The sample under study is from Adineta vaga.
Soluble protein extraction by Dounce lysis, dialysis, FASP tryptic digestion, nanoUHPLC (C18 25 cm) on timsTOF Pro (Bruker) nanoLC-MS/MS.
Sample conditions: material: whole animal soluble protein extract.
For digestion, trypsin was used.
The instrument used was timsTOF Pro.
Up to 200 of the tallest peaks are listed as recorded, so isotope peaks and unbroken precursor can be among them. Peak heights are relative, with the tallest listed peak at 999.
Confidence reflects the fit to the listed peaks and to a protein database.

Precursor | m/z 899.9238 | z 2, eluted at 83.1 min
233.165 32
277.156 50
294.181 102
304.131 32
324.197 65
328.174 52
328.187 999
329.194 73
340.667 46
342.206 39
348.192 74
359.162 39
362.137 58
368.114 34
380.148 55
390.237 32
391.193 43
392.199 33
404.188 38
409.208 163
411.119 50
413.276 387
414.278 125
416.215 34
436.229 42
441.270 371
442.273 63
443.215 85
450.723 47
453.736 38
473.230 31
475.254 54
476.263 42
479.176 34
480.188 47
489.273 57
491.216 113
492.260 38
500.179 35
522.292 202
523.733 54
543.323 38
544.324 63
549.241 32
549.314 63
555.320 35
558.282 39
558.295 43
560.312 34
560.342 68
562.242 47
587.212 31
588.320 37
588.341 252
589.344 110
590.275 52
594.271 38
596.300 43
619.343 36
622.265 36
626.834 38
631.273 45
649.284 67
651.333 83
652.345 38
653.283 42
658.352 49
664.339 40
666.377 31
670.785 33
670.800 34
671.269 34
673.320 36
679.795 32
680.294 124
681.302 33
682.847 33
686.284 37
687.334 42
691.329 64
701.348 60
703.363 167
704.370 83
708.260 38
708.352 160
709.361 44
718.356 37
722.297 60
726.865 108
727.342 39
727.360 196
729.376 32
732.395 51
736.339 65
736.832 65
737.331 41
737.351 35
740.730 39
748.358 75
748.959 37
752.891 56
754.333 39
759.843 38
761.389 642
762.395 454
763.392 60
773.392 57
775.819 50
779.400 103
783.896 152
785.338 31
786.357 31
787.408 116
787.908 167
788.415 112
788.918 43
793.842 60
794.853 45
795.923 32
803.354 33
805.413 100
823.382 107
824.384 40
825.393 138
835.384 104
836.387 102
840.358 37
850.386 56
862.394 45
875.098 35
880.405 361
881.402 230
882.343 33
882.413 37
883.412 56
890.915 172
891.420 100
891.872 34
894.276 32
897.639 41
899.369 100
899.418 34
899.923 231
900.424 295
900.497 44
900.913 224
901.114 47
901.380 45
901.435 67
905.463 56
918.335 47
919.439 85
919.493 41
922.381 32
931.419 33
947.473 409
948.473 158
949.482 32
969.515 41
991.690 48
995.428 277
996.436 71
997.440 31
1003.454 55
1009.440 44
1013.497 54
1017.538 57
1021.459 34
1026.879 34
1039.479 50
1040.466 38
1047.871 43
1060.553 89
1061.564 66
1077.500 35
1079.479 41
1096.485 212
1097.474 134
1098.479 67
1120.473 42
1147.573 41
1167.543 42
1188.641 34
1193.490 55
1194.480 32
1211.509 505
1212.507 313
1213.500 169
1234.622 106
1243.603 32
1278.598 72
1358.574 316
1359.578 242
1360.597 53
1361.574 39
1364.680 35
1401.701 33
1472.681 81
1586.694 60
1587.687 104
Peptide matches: {"VIDIFDTDGN[+0.9840]GEIDFK": 0.99}
Mods: deamidation on N10; Chemical formula: C80H119N17O30; Precursor error: +1.2 ppm; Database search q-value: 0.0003; Order not shown by the fragments: F15-K16
Annotated peaks: 277.156 -> y2-NH3; 294.181 -> y2; 328.187 -> b3; 329.194 -> b3 iso1; 391.193 -> y3-H2O; 409.208 -> y3; 413.276 -> a4; 414.278 -> a4 iso1; 441.270 -> b4; 442.273 -> b4 iso1; 479.176 -> internal FDTD; 489.273 -> internal IDIF; 491.216 -> internal DIFD; 522.292 -> y4; 560.342 -> a5; 588.341 -> b5; 589.344 -> b5 iso1; 651.333 -> y5; 670.785 -> y12-H2O 2+; 671.269 -> y12-NH3 2+; 679.795 -> y12 2+; 691.329 -> y6-NH3; 703.363 -> b6; 704.370 -> b6 iso1; 708.352 -> y6; 709.361 -> y6 iso1; 736.339 -> y13 2+; 785.338 -> y14-NH3 2+; 793.842 -> y14 2+; 823.382 -> y7; 824.384 -> y7 iso1; 850.386 -> y15 2+; 862.394 -> y8-H2O; 880.405 -> y8; 881.402 -> y8 iso1; 882.413 -> y8 iso2; 890.915 -> precursor-H2O 2+; 891.420 -> precursor-H2O 2+ iso1; 899.923 -> precursor 2+; 900.424 -> precursor 2+ iso1; 919.439 -> b8; 995.428 -> y9; 996.436 -> y9 iso1; 997.440 -> y9 iso2; 1096.485 -> y10; 1193.490 -> y11-H2O; 1211.509 -> y11; 1212.507 -> y11 iso1; 1213.500 -> y11 iso2; 1358.574 -> y12; 1359.578 -> y12 iso1; 1586.694 -> y14; 1587.687 -> y14 iso1